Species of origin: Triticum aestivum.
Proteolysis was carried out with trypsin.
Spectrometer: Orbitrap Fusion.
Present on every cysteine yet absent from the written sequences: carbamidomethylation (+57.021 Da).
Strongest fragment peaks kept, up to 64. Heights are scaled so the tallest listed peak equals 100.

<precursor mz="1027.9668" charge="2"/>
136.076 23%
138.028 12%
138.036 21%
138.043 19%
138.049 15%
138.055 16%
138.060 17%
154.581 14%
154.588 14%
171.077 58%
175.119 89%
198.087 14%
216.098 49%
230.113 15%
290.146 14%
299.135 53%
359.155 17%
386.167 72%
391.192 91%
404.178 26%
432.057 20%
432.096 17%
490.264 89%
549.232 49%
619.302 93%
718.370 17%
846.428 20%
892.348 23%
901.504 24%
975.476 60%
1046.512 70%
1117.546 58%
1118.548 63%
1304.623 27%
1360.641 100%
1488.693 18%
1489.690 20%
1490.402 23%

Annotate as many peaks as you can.
175.119 -> y1; 290.146 -> y2; 391.192 -> y3; 490.264 -> y4; 619.302 -> y5; 718.370 -> y6; 846.428 -> y7; 975.476 -> y8; 1046.512 -> y9; 1117.546 -> y10; 1360.641 -> y13; 1488.693 -> y14; 404.178 -> b4; 171.077 -> b2-H2O; 299.135 -> b3-H2O; 386.167 -> b4-H2O; 549.232 -> b5-H2O; 198.087 -> internal QS-H2O; 216.098 -> internal QS; 230.113 -> internal TQ; 136.076 -> Y immonium; 1118.548 -> y10 13C; 1489.690 -> y14 13C

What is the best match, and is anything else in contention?
STQSYQGGEAAEQVEVTDR (99%)

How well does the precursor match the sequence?
From the calculated m/z, 1027.9667, an error of +0.1 ppm follows.

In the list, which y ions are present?
y1, y2, y3, y4, y5, y6, y7, y8, y9, y10, y13 and y14.

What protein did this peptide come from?
Dehydrin COR410 (COR410, P46524), residues 6 to 24; it is shared, with other genes numbering 5.